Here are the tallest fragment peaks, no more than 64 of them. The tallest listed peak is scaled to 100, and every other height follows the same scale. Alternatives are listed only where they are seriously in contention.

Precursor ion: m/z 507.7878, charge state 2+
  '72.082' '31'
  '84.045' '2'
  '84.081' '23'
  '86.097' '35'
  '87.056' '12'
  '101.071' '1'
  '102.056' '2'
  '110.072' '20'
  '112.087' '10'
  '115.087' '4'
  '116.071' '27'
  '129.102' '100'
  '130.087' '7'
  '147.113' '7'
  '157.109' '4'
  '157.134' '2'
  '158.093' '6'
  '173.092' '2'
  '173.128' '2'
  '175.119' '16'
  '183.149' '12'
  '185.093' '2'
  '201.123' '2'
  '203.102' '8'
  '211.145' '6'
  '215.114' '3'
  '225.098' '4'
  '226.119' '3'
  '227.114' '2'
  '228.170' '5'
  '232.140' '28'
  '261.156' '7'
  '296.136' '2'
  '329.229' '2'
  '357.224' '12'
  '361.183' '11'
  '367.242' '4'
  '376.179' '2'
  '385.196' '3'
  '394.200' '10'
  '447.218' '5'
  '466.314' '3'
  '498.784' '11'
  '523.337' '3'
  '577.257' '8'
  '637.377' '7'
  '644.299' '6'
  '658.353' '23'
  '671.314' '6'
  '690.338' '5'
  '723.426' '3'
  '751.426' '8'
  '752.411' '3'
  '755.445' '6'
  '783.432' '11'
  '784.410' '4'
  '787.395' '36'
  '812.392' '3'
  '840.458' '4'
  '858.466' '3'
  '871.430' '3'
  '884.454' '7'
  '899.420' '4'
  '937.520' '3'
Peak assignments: 175.119 is y1 +R | 232.140 is y2 +G | 361.183 is y3 +E | 658.353 is y6 +PIS | 201.123 is b2 +IS | 357.224 is b3 +R | 783.432 is b7 | 840.458 is b8 +G | 157.109 is y1-18 | 158.093 is y1-17 | 215.114 is y2-17 | 884.454 is y8-17 | 173.128 is a2 | 329.229 is a3 | 755.445 is a7 | 498.784 is precursor-18(2+) | 367.242 is RPI internal | 84.045 is imm. E-18 | 86.097 is imm. L/I | 102.056 is imm. E | 112.087 is imm. R-17
Shortlist:
#1 ISRPISEGR	secure
Mods: none | Elemental formula: C42H75N15O14 | Calculated monoisotopic mass: 1013.5618 Da | Precursor error: -0.7 ppm | Explained intensity: 33% | Bond coverage: 5 of 8 | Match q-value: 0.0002 | Precursor neutral mass: 1013.561 Da | Residues the ladder does not order: I1-S2, P4-S6

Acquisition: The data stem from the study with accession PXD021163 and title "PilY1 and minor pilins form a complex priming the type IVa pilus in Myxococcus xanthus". The analysed material came from Myxococcus xanthus DK 1622. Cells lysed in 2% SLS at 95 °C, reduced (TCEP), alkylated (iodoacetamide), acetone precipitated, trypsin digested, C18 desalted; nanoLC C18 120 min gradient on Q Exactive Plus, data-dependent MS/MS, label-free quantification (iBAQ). Sample details: strain: DK1622 derivative. Protease for the digest: trypsin.